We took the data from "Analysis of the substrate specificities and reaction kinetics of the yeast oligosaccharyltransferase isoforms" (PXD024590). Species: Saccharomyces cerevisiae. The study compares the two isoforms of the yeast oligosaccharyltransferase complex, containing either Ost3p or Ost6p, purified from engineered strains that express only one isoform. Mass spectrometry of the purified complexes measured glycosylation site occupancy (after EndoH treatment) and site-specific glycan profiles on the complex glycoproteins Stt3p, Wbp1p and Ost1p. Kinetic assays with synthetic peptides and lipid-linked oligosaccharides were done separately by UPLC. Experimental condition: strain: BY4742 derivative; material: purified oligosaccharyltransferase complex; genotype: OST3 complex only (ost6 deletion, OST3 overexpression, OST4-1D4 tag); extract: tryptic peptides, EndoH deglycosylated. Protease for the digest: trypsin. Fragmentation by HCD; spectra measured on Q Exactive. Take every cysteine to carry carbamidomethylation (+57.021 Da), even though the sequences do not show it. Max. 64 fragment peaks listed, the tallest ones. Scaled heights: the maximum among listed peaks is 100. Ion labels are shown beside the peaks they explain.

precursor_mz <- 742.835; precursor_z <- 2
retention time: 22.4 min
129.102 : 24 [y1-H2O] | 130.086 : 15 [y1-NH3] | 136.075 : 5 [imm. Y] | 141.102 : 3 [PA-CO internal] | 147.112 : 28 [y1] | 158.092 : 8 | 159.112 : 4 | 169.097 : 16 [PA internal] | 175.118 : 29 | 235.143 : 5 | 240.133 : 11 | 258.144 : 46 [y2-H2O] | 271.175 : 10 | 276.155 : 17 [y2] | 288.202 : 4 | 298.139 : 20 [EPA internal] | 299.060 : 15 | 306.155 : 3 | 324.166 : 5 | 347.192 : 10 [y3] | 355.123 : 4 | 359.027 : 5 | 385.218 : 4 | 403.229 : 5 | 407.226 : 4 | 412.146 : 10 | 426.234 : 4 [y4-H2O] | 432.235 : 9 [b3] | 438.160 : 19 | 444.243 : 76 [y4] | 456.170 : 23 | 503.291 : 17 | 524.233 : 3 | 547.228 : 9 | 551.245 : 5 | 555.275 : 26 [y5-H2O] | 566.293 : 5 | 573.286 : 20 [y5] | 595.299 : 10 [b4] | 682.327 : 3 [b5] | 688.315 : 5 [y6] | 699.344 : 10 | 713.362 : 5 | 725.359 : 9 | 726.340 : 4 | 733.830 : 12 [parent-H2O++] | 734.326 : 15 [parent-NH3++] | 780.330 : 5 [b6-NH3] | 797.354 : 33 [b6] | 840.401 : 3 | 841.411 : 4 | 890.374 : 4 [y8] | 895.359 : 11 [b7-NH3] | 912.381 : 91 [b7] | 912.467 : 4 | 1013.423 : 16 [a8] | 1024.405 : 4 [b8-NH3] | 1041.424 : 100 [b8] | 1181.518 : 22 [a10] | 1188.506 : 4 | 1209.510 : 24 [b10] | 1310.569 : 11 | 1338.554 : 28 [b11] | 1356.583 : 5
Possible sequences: {"RFQYSDDEPAEK": "99%"}
Modifications: none
Formula: C64H93N17O24
Matched intensity: 73%
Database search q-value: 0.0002
Taxon: Saccharomyces cerevisiae